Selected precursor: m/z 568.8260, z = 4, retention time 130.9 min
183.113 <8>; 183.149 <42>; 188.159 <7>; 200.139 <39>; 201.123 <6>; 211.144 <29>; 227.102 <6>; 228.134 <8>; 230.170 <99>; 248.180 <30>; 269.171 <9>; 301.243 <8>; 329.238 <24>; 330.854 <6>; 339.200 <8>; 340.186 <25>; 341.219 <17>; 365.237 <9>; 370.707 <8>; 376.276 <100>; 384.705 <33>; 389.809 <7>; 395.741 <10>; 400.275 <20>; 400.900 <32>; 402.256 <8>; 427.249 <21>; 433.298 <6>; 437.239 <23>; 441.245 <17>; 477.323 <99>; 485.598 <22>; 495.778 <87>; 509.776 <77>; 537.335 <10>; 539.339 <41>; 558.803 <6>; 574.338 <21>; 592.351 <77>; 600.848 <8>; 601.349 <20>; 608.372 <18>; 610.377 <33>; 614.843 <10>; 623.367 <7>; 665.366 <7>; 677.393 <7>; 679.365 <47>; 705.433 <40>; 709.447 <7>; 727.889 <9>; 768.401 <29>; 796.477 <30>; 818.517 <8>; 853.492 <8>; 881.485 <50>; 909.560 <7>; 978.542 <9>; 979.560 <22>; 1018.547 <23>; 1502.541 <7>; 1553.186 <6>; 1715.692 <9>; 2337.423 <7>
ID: (+229.16)-VAHAC(+57.02)LHPLEPLLDTK(+229.16)
Certainty: firm, 99%
Formula: C97[13C]8H172N24[15N]2O27S | Theoretical neutral mass: 2271.2815 Da | Error: -2.9 ppm | Matched intensity: 64% | Backbone bonds with an ion: 14 of 15 | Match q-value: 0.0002 | From protein: Cyclin-T2 (CCNT2, O60583) | Position in protein: 106-121 | Precursor neutral mass: 2271.275 Da | Order taken from the database: P8-L9
Fragment matches: 376.276 -> y1, 477.323 -> y2, 592.351 -> y3, 705.433 -> y4, 818.517 -> y5, 329.238 -> b1, 400.275 -> b2, 537.335 -> b3, 269.171 -> b3++, 608.372 -> b4, 768.401 -> b5, 384.705 -> b5++, 881.485 -> b6, 441.245 -> b6++, 1018.547 -> b7, 509.776 -> b7++, 340.186 -> b7+++, 614.843 -> b9++, 679.365 -> b10++, 727.889 -> b11++, 485.598 -> b11+++, 574.338 -> y3-H2O, 301.243 -> a1, 853.492 -> a6, 183.149 -> internal PL-CO, 211.144 -> internal PL, 227.102 -> internal EP, 437.239 -> internal PLEP, 230.170 -> cleaved tag

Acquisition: This sample is of Homo sapiens origin. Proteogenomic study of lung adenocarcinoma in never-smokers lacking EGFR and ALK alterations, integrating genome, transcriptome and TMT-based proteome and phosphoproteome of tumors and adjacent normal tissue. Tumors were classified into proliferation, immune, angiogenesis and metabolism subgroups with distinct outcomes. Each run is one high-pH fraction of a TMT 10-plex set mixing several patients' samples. Sample conditions: material: lung tissue; clinical group: never-smoker lung adenocarcinoma without EGFR or ALK alteration; extract: tryptic peptides, high-pH reversed-phase fraction, global proteome; fraction: 3. The proteins were cleaved with trypsin. For these measurements the instrument was Q Exactive and fragmentation was done by HCD.